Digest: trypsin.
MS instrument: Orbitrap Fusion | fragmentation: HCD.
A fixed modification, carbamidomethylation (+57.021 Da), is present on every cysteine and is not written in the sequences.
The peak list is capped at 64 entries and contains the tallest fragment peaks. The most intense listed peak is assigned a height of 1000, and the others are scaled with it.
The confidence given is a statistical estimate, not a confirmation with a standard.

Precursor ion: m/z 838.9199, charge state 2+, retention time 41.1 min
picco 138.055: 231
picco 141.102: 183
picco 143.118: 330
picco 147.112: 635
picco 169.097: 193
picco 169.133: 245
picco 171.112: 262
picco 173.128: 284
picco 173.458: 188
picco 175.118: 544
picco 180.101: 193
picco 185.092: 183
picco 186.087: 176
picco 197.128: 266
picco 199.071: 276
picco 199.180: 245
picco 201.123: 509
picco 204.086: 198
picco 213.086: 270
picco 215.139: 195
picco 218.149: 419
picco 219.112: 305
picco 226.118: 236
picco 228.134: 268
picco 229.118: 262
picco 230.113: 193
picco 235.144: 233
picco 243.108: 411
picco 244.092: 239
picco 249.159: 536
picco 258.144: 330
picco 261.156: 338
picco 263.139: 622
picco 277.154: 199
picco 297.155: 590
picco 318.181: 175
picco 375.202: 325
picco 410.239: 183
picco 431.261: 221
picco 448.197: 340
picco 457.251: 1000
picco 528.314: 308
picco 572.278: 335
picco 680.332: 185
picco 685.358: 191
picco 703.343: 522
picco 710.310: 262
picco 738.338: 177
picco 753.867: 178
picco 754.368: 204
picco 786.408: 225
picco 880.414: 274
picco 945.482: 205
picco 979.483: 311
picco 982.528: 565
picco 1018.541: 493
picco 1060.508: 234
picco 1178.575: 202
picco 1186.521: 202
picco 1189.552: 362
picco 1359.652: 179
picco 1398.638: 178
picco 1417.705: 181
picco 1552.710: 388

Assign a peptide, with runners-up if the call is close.
GIFAVEDNKPDCIAK
Certainty: very high, 99%

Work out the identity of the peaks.
* 143.118 = a2
* 147.112 = y1
* 171.112 = b2
* 201.123 = y2-NH3
* 218.149 = y2
* 318.181 = b3
* 431.261 = internal-IFAV
* 680.332 = y12++
* 703.343 = y6
* 753.867 = y13++
* 754.368 = y13++ 13C
* 945.482 = y8
* 1060.508 = y9
* 1189.552 = y10
* 1359.652 = y12

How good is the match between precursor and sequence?
The theoretical m/z is 838.9193, which gives an error of +0.8 ppm.

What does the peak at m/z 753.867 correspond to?
Ion: y13++. m/z: 753.867. Corresponds to the last 13 residues (FAVEDNKPDCIAK), charge 2+.